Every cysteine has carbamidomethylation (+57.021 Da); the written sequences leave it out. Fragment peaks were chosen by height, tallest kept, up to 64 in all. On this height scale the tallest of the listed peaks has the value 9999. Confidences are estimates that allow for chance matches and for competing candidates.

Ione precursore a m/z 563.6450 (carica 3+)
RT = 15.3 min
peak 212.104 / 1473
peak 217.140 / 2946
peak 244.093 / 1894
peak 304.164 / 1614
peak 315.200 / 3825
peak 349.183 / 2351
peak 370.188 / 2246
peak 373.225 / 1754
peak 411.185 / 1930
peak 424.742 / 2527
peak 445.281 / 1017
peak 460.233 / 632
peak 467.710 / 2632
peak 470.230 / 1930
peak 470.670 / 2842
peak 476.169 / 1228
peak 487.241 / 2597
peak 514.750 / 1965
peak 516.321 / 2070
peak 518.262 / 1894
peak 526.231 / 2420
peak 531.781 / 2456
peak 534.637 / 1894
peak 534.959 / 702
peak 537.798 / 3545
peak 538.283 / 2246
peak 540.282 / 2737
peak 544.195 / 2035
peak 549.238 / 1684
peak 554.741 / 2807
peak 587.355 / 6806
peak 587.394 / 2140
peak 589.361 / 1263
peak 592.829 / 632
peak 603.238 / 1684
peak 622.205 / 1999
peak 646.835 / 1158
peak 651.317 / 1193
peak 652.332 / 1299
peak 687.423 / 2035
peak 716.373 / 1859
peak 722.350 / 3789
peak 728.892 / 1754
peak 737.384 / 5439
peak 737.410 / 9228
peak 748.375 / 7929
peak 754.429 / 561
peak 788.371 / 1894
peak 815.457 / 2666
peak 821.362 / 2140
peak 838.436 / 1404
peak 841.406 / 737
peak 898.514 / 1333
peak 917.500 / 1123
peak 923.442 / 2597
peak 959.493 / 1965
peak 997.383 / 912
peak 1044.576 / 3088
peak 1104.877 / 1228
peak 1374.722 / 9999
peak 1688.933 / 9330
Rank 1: SKVSDKQTEVAAANIK - 0.90
Precursor mass error: +1.6 ppm; Bonds covered: 8 of 15; Order not fixed by the main ion series: S4-K6, Q7-T8, E9-V10, A13-K16
What each peak is: 1374.722 is y13, 1688.933 is parent, 737.410 is y14^2, 587.355 is y6, 315.200 is b3, 1044.576 is y10, 815.457 is y8, 516.321 is y5, 534.637 is y15^3, 728.892 is y14-NH3^2, 898.514 is y9-H2O, 445.281 is y4

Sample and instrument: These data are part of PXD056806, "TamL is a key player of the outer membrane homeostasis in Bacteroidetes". The sample comes from Flavobacterium johnsoniae. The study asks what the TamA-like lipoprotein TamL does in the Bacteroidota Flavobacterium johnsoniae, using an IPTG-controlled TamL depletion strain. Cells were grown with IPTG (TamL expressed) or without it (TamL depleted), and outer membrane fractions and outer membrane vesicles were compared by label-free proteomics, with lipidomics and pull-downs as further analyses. The protein sample was treated with trypsin for digestion. Instrument of acquisition: timsTOF Pro.